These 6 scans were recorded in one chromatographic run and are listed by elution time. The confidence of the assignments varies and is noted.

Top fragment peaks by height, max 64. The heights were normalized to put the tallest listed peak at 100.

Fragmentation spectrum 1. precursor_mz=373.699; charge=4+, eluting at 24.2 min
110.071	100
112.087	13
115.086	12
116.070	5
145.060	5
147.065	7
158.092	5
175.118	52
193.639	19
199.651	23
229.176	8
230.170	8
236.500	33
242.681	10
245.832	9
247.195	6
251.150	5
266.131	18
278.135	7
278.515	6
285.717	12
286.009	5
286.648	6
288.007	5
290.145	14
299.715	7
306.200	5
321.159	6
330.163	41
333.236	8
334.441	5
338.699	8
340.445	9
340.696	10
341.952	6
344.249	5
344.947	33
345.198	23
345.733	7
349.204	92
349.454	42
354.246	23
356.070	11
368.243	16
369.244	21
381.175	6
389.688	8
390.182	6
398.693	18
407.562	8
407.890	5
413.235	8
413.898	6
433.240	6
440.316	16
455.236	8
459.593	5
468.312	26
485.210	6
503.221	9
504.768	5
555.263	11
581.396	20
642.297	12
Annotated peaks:
  175.118 y1 +R
  290.145 y2 +D
  193.639 b1^2 +[+229.1629]-R
  299.715 b3^2 +VL
  368.243 b4^2 +H
  245.832 b4^3
  158.092 y1-NH3
  286.648 y5-H3PO4^2
  330.163 y6-H3PO4^2
  398.693 y7-H3PO4^2
  455.236 y8-H3PO4^2
  504.768 y9-H3PO4^2
  468.312 b2-NH3
  581.396 b3-NH3
  349.204 precursor-H3PO4^4
  145.060 int. SG
  251.150 int. LH
  110.071 H immonium
  112.087 R-NH3 immonium
  230.170 whole tag
  349.454 precursor-H3PO4^4 isotope
Peptide: [+229.1629]-RVLHSGS[+79.9663]RDR
Confidence: high
Other possibilities: [+229.1629]-RVLHS[+79.9663]GSRDR (very low)
These differ only in where the modification sits.
Calculated mass: 1490.7670 Da | Intensity explained: 53%

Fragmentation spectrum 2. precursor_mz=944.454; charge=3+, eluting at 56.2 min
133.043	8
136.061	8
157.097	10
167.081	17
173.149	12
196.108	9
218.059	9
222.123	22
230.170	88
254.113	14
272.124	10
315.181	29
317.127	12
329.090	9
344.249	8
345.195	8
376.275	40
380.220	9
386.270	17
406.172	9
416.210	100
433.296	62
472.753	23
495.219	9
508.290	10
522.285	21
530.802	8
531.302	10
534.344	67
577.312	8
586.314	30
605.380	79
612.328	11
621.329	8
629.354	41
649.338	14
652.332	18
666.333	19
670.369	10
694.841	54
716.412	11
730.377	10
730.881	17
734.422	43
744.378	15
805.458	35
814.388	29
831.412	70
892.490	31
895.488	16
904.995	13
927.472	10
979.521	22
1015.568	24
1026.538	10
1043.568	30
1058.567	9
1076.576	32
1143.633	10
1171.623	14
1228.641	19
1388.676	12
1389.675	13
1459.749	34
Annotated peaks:
  376.275 y1 +K[+229.1629]
  433.296 y2 +G
  534.344 y3 +T
  605.380 y4 +A
  734.422 y5 +E
  805.458 y6 +A
  892.490 y7 +S
  979.521 y8 +S
  1076.576 y9 +P
  386.270 b1 +[+229.1629]-R
  629.354 b3 +QD
  315.181 b3^2
  831.412 b5 +SD
  416.210 b5^2
  472.753 b6^2 +L
  1043.568 b7 +V
  522.285 b7^2
  1171.623 b8 +Q
  586.314 b8^2
  666.333 b9^2 +C[+57.0215]
  1388.676 b10 +G
  694.841 b10^2
  744.378 b11^2 +V
  716.412 y5-H2O
  1058.567 y9-H2O
  612.328 b3-NH3
  814.388 b5-NH3
  927.472 b6-NH3
  1026.538 b7-NH3
  577.312 b8-H2O^2
  1015.568 a7
  1143.633 a8
  157.097 int. GV
  218.059 int. C[+57.0215]G
  254.113 int. PSS-H2O
  272.124 int. PSS
  317.127 int. C[+57.0215]GV
  133.043 C(cam) immonium
  230.170 whole tag
  1389.675 b10 isotope
Peptide: [+229.1629]-RQDSDLVQC[+57.0215]GVTS[+79.9663]PSSAEATGK[+229.1629]
Confidence: moderate
Other possibilities: [+229.1629]-RQDSDLVQC[+57.0215]GVT[+79.9663]SPSSAEATGK[+229.1629] (very low)
These differ only in where the modification sits.

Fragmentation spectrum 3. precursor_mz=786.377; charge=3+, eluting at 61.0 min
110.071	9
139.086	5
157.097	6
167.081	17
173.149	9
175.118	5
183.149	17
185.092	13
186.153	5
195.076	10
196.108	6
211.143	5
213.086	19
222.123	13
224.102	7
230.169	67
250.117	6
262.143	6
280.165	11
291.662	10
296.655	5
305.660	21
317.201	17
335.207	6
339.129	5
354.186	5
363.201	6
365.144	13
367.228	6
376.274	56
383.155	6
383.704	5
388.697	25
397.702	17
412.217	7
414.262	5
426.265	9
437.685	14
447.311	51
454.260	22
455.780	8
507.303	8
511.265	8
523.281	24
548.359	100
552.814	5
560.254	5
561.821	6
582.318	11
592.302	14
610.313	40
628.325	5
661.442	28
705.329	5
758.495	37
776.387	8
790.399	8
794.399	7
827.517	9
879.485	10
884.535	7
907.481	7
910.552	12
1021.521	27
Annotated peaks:
  376.274 y1 +K[+229.1629]
  447.311 y2 +A
  548.359 y3 +T
  661.442 y4 +I
  758.495 y5 +P
  317.201 b1 +[+229.1629]-S
  454.260 b2 +H
  560.254 b8^2
  827.517 y6-H3PO4
  414.262 y6-H3PO4^2
  523.281 b3-H3PO4
  262.143 b3-H3PO4^2
  610.313 b4-H3PO4
  305.660 b4-H3PO4^2
  354.186 b5-H3PO4^2
  794.399 b6-H3PO4
  397.702 b6-H3PO4^2
  437.685 b6-H2O^2
  907.481 b7-H3PO4
  1021.521 b8-H3PO4
  511.265 b8-H3PO4^2
  426.265 a2
  157.097 int. SP-CO
  167.081 int. SP-H2O
  183.149 int. PI-CO
  185.092 int. SP
  211.143 int. PI
  213.086 int. PD
  412.217 int. PSLN
  110.071 H immonium
  230.169 whole tag
Peptide: [+229.1629]-SHS[+79.9663]SPSLNPDTS[+79.9663]PITAK[+229.1629]
Confidence: moderate
Other possibilities: [+229.1629]-SHSS[+79.9663]PSLNPDTS[+79.9663]PITAK[+229.1629] (very low)
These differ only in where the modification sits.

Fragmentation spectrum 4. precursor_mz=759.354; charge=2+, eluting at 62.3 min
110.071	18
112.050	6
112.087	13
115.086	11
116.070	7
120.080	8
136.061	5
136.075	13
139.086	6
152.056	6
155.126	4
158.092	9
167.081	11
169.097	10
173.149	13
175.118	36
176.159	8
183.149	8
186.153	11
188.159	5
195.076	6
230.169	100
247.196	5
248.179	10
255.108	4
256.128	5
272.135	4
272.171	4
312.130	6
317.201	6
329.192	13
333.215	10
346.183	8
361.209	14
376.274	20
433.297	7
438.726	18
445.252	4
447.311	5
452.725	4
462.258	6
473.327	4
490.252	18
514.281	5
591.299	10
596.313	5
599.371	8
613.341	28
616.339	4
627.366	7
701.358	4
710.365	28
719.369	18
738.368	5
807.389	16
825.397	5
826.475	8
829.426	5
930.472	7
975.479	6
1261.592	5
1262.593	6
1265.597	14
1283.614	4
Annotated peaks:
  175.118 y1 +R
  346.183 y3 +GN
  445.252 y4 +V
  613.341 y6 +PA
  361.209 b1 +[+229.1629]-M
  490.252 b2 +E
  591.299 b3 +T
  738.368 b4 +F
  158.092 y1-NH3
  272.135 y2-NH3
  596.313 y6-NH3
  829.426 y8-H3PO4
  930.472 y9-H3PO4
  807.389 b5-H3PO4
  975.479 b7-H3PO4
  333.215 a1
  462.258 a2
  710.365 precursor-H3PO4^2
  112.087 R-NH3 immonium
  120.080 F immonium
  230.169 whole tag
Peptide: [+229.1629]-METFS[+79.9663]PAVGNR
Confidence: very high
Calculated mass: 1516.6948 Da | Intensity explained: 49%

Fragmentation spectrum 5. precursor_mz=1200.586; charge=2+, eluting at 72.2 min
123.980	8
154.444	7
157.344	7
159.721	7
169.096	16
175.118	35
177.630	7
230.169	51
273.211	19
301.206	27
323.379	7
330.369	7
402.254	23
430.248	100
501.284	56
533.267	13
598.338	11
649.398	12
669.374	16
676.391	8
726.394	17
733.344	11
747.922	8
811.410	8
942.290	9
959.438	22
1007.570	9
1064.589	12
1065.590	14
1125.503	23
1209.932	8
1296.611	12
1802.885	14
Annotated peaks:
  175.118 y1 +R
  533.267 y5
  733.344 y7 +AE
  959.438 y9 +PE
  301.206 b1 +[+229.1629]-A
  430.248 b2 +E
  501.284 b3 +A
  598.338 b4 +P
  669.374 b5 +A
  726.394 b6 +G
  1007.570 b9 +PAL
  1064.589 b10 +G
  1125.503 y11-H3PO4
  273.211 a1
  402.254 a2
  169.096 int. AP
  230.169 whole tag
  1065.590 b10 isotope
Peptide: [+229.1629]-AEAPAGPALGLPS[+79.9663]PEAESGVDR
Confidence: very high
Calculated mass: 2399.1573 Da | Intensity explained: 79%

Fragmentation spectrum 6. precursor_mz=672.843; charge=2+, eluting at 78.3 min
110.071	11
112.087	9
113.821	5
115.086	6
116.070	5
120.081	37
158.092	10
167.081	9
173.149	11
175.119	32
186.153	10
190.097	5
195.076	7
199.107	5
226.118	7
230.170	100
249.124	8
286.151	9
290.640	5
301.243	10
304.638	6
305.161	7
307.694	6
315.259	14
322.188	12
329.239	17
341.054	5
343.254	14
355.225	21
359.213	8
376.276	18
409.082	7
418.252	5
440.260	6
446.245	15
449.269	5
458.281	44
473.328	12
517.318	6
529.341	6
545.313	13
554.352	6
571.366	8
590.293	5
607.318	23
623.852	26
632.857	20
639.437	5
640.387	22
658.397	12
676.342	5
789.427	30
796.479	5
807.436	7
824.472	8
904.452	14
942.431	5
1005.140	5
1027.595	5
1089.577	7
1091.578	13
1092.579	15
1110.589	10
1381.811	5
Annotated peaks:
  175.119 y1 +R
  322.188 y2 +F
  607.318 y5 +PST
  343.254 b1 +[+229.1629]-I
  458.281 b2 +D
  571.366 b3 +I
  158.092 y1-NH3
  305.161 y2-NH3
  590.293 y5-NH3
  676.342 y6-H3PO4
  789.427 y7-H3PO4
  640.387 b4-H3PO4
  824.472 b6-H3PO4
  315.259 a1
  623.852 precursor-H3PO4^2
  112.087 R-NH3 immonium
  120.081 F immonium
  230.170 whole tag
Peptide: [+229.1629]-IDIS[+79.9663]PSTFR
Confidence: very high
Calculated mass: 1343.6689 Da | Intensity explained: 50%

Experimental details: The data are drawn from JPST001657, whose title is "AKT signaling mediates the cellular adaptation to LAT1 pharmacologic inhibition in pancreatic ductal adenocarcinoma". Sample species: Homo sapiens. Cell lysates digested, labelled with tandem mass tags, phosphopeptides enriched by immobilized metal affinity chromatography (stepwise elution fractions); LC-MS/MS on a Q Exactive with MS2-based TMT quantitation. The proteins underwent trypsin digestion. The mass spectrometer used for acquisition was Q Exactive.